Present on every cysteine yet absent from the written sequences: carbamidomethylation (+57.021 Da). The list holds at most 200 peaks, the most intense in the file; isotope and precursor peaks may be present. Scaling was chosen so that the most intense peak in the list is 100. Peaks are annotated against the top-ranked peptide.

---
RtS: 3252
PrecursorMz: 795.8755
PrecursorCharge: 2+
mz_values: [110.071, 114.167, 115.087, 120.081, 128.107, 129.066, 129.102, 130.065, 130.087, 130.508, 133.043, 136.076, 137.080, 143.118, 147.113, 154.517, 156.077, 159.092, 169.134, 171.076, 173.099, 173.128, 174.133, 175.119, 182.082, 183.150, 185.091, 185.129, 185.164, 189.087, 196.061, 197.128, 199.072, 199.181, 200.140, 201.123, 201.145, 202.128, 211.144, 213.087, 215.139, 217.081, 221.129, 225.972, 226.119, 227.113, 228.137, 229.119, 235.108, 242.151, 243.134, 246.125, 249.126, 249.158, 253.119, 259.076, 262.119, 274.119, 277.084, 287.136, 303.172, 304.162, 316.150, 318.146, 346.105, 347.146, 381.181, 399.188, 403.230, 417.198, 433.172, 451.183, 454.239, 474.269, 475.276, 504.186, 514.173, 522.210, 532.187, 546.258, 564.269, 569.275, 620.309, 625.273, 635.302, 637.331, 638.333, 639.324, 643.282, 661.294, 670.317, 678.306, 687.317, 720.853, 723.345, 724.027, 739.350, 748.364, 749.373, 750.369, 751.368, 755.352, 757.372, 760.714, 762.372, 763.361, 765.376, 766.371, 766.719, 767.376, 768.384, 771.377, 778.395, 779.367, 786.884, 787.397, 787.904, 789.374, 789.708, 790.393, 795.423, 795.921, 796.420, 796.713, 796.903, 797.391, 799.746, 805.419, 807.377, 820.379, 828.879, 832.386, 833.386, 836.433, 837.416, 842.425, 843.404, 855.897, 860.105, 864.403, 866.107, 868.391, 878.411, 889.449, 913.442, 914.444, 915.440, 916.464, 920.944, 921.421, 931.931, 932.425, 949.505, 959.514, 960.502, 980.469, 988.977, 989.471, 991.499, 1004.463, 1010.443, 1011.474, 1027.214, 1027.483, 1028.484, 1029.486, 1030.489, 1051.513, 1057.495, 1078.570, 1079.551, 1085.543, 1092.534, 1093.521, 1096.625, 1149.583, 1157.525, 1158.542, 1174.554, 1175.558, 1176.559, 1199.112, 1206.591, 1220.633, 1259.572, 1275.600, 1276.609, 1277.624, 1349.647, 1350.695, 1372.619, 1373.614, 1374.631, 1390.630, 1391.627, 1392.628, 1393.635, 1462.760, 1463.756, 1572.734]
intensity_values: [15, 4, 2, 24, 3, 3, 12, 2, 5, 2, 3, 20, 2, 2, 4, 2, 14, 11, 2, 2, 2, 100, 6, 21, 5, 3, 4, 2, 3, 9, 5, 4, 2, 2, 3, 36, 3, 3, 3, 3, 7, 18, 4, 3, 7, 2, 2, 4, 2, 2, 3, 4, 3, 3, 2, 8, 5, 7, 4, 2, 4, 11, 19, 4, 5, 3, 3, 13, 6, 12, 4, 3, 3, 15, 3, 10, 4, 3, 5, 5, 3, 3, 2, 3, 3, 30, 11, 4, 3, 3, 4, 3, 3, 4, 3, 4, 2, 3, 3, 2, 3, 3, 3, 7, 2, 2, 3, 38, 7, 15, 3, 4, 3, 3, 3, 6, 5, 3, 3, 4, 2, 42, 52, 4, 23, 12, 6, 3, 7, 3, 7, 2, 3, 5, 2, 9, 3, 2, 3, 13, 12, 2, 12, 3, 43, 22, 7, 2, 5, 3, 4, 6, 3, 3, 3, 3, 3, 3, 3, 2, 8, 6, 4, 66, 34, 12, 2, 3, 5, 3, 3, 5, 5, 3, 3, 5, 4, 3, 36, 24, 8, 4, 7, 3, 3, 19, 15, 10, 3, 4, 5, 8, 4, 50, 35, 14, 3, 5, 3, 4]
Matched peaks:
120.08	Imm-F
136.08	Imm-Y
137.08	Imm-Y iso1
173.13	a2
174.13	a2 iso1
175.12	y1
189.09	internal DT-CO
199.07	internal DT-H2O
201.12	b2
202.13	b2 iso1
217.08	internal DT
221.13	internal TF-CO
229.12	internal ID
235.11	internal YA
249.13	internal TF
262.12	internal FN
287.14	y2-NH3
304.16	y2
316.15	b3
399.19	b4-H2O
403.23	y3
417.20	b4
474.27	y4
475.28	y4 iso1
546.26	b5-H2O
564.27	b5
620.31	y5-NH3
637.33	y5
638.33	y5 iso1
678.31	b6
748.36	y6-H2O
749.37	y6-H2O iso1
750.37	y6-H2O iso2
766.37	y6
767.38	y6 iso1
768.38	y6 iso2
913.44	y7
914.44	y7 iso1
915.44	y7 iso2
1027.48	y8
1028.48	y8 iso1
1029.49	y8 iso2
1030.49	y8 iso3
1157.53	y9-NH3
1174.55	y9
1175.56	y9 iso1
1176.56	y9 iso2
1275.60	y10
1276.61	y10 iso1
1372.62	y11-H2O
1373.61	y11-NH3
1390.63	y11
1391.63	y11 iso1
1392.63	y11 iso2
1393.64	y11 iso3
First choice: SIDTFNFEYAVER
Estimated probability: 0.99
Alternatives: none in contention
Chemical formula: C72H103N17O24 | Monoisotopic mass: 1589.7362 Da | Explained intensity: 55% | Backbone bonds with an ion: 11 of 12 | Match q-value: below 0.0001

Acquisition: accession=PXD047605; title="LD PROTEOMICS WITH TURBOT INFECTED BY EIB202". Species: Scophthalmus maximus. Sample details: material: liver lipid droplets; time: 48 hours post-injection; treatment: PBS injection (control). The protease here was trypsin. Data were collected with HCD fragmentation on Q Exactive HF.